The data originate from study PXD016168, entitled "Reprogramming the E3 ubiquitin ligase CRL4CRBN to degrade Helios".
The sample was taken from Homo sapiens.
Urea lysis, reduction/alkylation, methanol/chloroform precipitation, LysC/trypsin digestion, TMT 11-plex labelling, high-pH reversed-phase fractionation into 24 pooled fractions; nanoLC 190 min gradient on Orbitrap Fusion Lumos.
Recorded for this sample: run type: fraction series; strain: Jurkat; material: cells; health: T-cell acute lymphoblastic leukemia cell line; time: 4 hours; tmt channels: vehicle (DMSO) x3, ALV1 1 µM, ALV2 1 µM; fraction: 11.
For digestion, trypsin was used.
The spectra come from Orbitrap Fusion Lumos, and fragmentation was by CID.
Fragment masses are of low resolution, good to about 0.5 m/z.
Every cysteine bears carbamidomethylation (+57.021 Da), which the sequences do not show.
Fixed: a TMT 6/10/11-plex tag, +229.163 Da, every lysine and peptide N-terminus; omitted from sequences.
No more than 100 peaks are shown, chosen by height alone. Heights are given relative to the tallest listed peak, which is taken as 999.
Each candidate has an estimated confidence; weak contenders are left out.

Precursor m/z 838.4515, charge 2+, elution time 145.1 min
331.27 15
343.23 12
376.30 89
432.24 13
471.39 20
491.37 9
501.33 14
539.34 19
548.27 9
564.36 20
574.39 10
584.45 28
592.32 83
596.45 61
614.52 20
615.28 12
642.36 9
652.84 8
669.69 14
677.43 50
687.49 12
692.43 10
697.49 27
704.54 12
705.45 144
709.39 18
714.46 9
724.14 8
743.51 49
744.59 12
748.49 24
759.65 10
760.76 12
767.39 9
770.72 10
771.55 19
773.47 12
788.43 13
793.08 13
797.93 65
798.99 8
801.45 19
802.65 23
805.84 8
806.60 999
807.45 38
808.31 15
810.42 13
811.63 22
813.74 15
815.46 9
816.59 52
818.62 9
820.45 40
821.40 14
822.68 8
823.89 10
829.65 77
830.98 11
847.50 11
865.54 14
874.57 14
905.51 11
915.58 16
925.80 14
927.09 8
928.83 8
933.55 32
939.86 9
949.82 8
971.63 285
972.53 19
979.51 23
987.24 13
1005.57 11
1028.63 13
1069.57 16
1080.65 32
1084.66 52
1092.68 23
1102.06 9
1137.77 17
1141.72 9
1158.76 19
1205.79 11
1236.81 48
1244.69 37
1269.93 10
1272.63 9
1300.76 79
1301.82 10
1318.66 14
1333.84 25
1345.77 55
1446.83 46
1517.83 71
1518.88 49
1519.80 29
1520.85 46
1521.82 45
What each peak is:
  376.30 y1
  596.45 y3
  743.51 y4
  971.63 y6
  1084.66 y7
  1244.69 y8
  1345.77 y9
  592.32 b3
  705.45 b4
  802.65 b5
  933.55 b6
  1080.65 b7
  1300.76 b9
  677.43 a4
  829.65 prec-H2O^2
  744.59 y4 13C
  972.53 y6 13C
  1301.82 b9 13C
Match: TTCLPMFGYK
Confidence in the match: 99%
Lower-ranked matches: none
Elemental formula: C71[13C]8H124N14[15N]2O19S2
Theoretical neutral mass: 1674.8879 Da
Intensity explained: 32%
Bonds covered: 8 of 9
Species: Homo sapiens
Neutral mass: 1674.888 Da